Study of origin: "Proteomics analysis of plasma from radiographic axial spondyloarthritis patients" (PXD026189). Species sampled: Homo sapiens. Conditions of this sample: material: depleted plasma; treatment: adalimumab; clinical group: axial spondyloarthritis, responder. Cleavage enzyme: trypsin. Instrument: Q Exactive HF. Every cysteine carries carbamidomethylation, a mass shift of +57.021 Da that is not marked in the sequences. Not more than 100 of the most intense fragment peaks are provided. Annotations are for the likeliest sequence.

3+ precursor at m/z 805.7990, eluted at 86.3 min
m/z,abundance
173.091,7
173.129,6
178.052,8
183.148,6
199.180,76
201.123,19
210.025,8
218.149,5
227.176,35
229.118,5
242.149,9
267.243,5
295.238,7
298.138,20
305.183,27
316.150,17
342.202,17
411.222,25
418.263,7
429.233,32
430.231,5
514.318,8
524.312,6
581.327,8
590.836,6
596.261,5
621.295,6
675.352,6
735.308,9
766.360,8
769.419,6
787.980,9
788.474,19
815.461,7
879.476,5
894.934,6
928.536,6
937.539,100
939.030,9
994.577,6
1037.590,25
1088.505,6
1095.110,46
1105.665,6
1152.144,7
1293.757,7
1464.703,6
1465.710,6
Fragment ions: a2 (199.180) | y2-NH3 (201.123) | y2 (218.149) | b2 (227.176) | LD internal (229.118) | LDS-H2O internal (298.138) | y3 (305.183) | LDS internal (316.150) | b3 (342.202) | b4-H2O (411.222) | y4 (418.263) | b4 (429.233) | b5-H2O (524.312) | y5 (581.327) | y14 2+ (787.980) | y8 (879.476) | y17-H2O 2+ (928.536) | y17 2+ (937.539) | y19 2+ (1037.590) | y20 2+ (1095.110) | y10 (1105.665)
What it could be: {"LLDSLPSDTRLVLLNAIYLSAK": "99%"}
Mods: none
Molecular formula: C110H187N27O33
Share of listed intensity explained: 72%
Source protein: Plasma protease C1 inhibitor (SERPING1, P05155)
Protein positions: 277-298
Species: Homo sapiens
Neutral mass: 2414.375 Da
Order not fixed by the main ion series: P6-D8, T9-V12, N15-I17, A21-K22